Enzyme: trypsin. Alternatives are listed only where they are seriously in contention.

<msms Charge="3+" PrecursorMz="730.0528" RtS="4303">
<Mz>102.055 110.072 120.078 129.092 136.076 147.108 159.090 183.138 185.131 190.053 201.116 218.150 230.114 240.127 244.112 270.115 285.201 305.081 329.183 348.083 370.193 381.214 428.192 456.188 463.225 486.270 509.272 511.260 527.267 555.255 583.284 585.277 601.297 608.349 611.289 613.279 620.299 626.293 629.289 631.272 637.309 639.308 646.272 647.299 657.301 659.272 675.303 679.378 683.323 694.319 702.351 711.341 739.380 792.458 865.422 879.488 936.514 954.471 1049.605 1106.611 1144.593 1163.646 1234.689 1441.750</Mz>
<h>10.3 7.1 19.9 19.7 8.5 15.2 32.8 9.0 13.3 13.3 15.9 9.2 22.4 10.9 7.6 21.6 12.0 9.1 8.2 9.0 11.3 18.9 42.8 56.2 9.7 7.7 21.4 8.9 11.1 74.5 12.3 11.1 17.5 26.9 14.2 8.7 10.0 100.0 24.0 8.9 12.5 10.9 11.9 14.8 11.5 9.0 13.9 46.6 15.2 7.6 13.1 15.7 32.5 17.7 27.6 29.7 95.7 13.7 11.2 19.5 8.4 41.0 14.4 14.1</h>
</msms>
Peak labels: 218.150 [y2 +AK] | 381.214 [y3 +Y] | 509.272 [y4 +Q] | 608.349 [y5 +V] | 679.378 [y6 +A] | 792.458 [y7 +L] | 879.488 [y8 +S] | 936.514 [y9 +G] | 1049.605 [y10 +L] | 1106.611 [y11 +G] | 1163.646 [y12 +G] | 1234.689 [y13 +A] | 456.188 [b4] | 555.255 [b5 +V] | 626.293 [b6 +A] | 739.380 [b7 +I] | 954.471 [b10 +SGA] | 865.422 [b9-H2O] | 428.192 [a4] | 329.183 [int(AISG)] | 136.076 [Y immonium] | 159.090 [W immonium]
Ranking:
* [Delta:H(2)C(2)]-AGDWVAISGAAGGLGSLAVQYAK	good, 90%
Mods: an acetaldehyde adduct on the N-terminus
Calculated mass: 2187.1324 Da
Precursor mass error: +1.9 ppm
Bonds covered: 16 of 22
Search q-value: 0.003
Observed mass: 2187.137 Da
Order not fixed by the main ion series: A1-W4, S8-A10, A22-K23